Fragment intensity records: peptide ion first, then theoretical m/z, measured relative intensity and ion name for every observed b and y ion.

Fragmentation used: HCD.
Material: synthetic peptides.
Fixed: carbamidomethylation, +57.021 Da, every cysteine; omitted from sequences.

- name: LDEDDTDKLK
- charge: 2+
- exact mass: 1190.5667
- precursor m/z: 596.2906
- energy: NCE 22
# Mass	Int.	label
147.113	18.01	y_1
229.118	41.99	b_2
260.197	7.00	y_2
358.161	13.00	b_3
388.292	18.01	y_3
417.714	2.00	y_7^2
482.235	100.00	y_8^2
503.319	3.00	y_4
539.749	70.02	y_9^2
588.215	10.00	b_5
604.366	17.00	y_5
689.262	3.00	b_6
719.393	18.01	y_6
804.289	16.00	b_7
834.420	31.01	y_7
932.384	8.00	b_8
963.463	48.00	y_8
1045.468	21.00	b_9
1078.490	24.00	y_9

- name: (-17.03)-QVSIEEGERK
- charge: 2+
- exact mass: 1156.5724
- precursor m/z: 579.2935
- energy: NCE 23
# Mass	Int.	label
147.113	14.00	y_1
298.140	9.00	b_3
303.214	35.01	y_2
374.185	14.00	y_6^2
411.224	37.01	b_4
430.727	30.00	y_7^2
432.257	3.00	y_3
474.243	74.02	y_8^2
489.278	52.00	y_4
540.266	25.00	b_5
618.321	75.98	y_5
669.309	10.00	b_6
726.330	4.00	b_7
747.363	100.00	y_6
860.447	5.00	y_7
947.479	5.00	y_8
1011.474	11.00	b_9

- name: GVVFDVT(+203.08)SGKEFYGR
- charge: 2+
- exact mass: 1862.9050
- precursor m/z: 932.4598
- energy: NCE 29
# Mass	Int.	label
157.097	34.01	b_2
175.119	9.00	y_1
232.140	10.00	y_2
256.166	100.00	b_3
395.204	13.00	y_3
518.261	32.01	b_5
542.272	33.01	y_4
617.329	32.01	b_6
671.315	34.01	y_5
799.410	15.00	y_6
856.431	71.00	y_7
943.463	77.00	y_8
1247.590	14.00	y_9

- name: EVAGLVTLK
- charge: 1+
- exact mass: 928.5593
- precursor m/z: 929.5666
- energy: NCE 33
# Mass	Int.	label
147.113	29.00	y_1
229.118	13.00	b_2
260.197	14.00	y_2
300.155	11.00	b_3
357.177	50.00	b_4
361.245	100.00	y_3
460.313	56.01	y_4
470.261	87.01	b_5
569.329	20.00	b_6
573.397	10.00	y_5
630.419	27.00	y_6
670.377	34.01	b_7
701.456	38.99	y_7

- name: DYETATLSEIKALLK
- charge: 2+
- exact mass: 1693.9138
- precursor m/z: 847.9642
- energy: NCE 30
# Mass	Int.	label
147.113	30.00	y_1
260.197	30.00	y_2
279.098	83.98	b_2
373.281	15.00	y_3
408.140	56.98	b_3
444.318	22.00	y_4
451.289	5.00	y_8^2
509.188	30.00	b_4
558.355	8.00	y_10^2
572.413	21.00	y_5
580.225	18.99	b_5
593.874	16.00	y_11^2
644.398	45.00	y_12^2
661.827	5.00	b_12^2
681.273	20.00	b_6
685.497	17.00	y_6
708.919	38.99	y_13^2
790.451	17.00	y_14^2
794.357	7.00	b_7
814.540	21.00	y_7
881.389	4.00	b_8
901.572	100.00	y_8
1014.656	58.98	y_9
1115.703	91.99	y_10
1186.741	58.98	y_11
1287.788	54.00	y_12
1322.647	15.00	b_12
1416.831	18.01	y_13
1435.731	14.00	b_13

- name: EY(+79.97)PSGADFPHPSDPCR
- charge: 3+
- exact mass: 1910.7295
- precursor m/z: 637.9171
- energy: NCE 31
# Mass	Int.	label
175.119	31.01	y_1
366.161	18.01	y_6^2
373.080	26.00	b_2
432.202	100.00	y_3
434.690	21.00	y_7^2
483.217	24.00	y_8^2
556.751	24.00	y_9^2
614.264	8.00	y_10^2
649.783	13.00	y_11^2
678.294	34.01	y_12^2
721.810	58.98	y_13^2
731.314	89.01	y_6
770.336	70.02	y_14^2
965.426	31.01	y_8

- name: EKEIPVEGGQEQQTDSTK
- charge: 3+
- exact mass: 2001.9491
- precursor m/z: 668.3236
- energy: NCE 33
# Mass	Int.	label
147.113	22.00	y_1
248.160	22.00	y_2
258.145	48.00	b_2
299.166	4.00	b_5^2
335.193	50.00	y_3
387.187	50.98	b_3
450.219	47.00	y_4
468.717	3.00	y_8^2
500.271	79.98	b_4
551.267	91.02	y_5
597.324	17.00	b_5
598.793	3.00	b_11^2
654.289	3.00	y_12^2
679.326	77.98	y_6
696.393	29.00	b_6
752.350	70.02	y_14^2
807.384	75.00	y_7
882.457	3.00	b_8
936.427	100.00	y_8
939.478	11.00	b_9
1064.485	11.00	y_9
1067.537	11.00	b_10
1121.507	11.00	y_10
1178.528	50.00	y_11
1307.571	28.00	y_12

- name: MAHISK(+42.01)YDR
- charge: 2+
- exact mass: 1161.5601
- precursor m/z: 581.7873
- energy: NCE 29
# Mass	Int.	label
175.119	12.00	y_1
203.085	2.00	b_2
290.146	2.00	y_2
340.144	54.00	b_3
453.228	12.00	b_4
480.749	100.00	y_7^2
516.267	18.99	y_8^2
540.260	3.00	b_5
623.315	8.00	y_4
710.347	75.00	y_5
823.431	58.01	y_6
960.490	11.00	y_7
988.456	2.00	b_8
1031.527	5.00	y_8

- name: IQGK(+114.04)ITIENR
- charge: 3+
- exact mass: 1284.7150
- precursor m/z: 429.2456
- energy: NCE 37
# Mass	Int.	label
175.119	32.01	y_1
242.150	17.00	b_2
289.162	58.98	y_2
299.171	5.00	b_3
418.204	60.99	y_3
531.289	47.00	y_4
541.309	6.00	b_4
632.336	100.00	y_5
745.420	45.00	y_6

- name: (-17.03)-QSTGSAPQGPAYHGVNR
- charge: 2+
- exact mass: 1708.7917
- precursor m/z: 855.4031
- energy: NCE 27
# Mass	Int.	label
175.119	5.00	y_1
289.162	6.00	y_2
300.119	1.00	b_3
357.140	12.00	b_4
388.230	2.00	y_3
444.173	10.00	b_5
445.252	18.99	y_4
457.236	1.00	y_8^2
485.746	4.00	y_9^2
515.210	6.00	b_6
582.311	16.00	y_5
598.302	100.00	y_11^2
633.821	16.00	y_12^2
677.337	3.00	y_13^2
705.847	4.00	y_14^2
740.321	2.00	b_8
745.374	7.00	y_6
756.371	3.00	y_15^2
797.342	5.00	b_9
816.411	1.00	y_7
913.464	18.01	y_8
965.432	1.00	b_11
970.485	33.01	y_9
1098.544	7.00	y_10
1195.597	60.99	y_11
1265.555	7.00	b_13
1421.644	2.00	b_15
1535.687	2.00	b_16

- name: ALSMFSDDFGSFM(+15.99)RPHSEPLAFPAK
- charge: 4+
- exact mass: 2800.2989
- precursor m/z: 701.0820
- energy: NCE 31
# Mass	Int.	label
147.113	35.01	y_1
185.128	85.99	b_2
218.150	9.00	y_2
272.160	37.01	b_3
315.203	100.00	y_3
372.226	8.00	y_7^2
462.271	23.00	y_4
533.308	10.00	y_5
596.635	5.00	y_16^3
597.319	4.00	y_11^2
645.658	7.00	y_17^3
675.370	7.00	y_12^2
684.000	7.00	y_18^3
722.342	12.00	y_19^3
743.445	33.01	y_7
748.888	5.00	y_13^2
751.353	50.98	y_20^3
800.376	73.00	y_21^3
822.422	22.00	y_14^2
844.056	8.00	y_22^3
865.938	17.00	y_15^2
873.067	34.01	y_23^3
894.448	72.02	y_16^2
959.520	11.00	y_9
967.983	28.00	y_17^2
1025.496	25.00	y_18^2
1029.938	4.00	b_18^2
1078.464	8.00	b_19^2
1083.010	37.01	y_19^2
1126.526	62.01	y_20^2
1193.631	5.00	y_11
1200.060	36.01	y_21^2

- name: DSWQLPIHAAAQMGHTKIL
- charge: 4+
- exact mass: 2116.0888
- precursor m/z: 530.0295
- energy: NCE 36
# Mass	Int.	label
132.102	97.46	y_1
187.144	5.06	y_3^2
203.066	55.71	b_2
245.186	39.23	y_2
306.197	16.46	y_5^2
334.708	8.86	y_6^2
373.281	17.72	y_3
389.146	10.13	b_3
400.228	8.86	y_7^2
426.564	40.50	y_12^3
464.258	18.98	y_8^2
474.329	16.46	y_4
496.610	100.00	y_14^3
499.776	7.59	y_9^2
534.305	56.98	y_15^3
535.295	20.25	y_10^2
570.813	20.25	y_11^2
576.991	6.33	y_16^3
611.388	10.13	y_5
639.017	3.80	y_17^3
639.343	58.25	y_12^2
668.409	17.72	y_6
695.885	7.59	y_13^2
744.411	65.82	y_14^2
799.449	15.19	y_7
800.953	17.72	y_15^2
927.508	3.80	y_8
998.545	5.06	y_9
1069.582	8.86	y_10
1140.619	7.59	y_11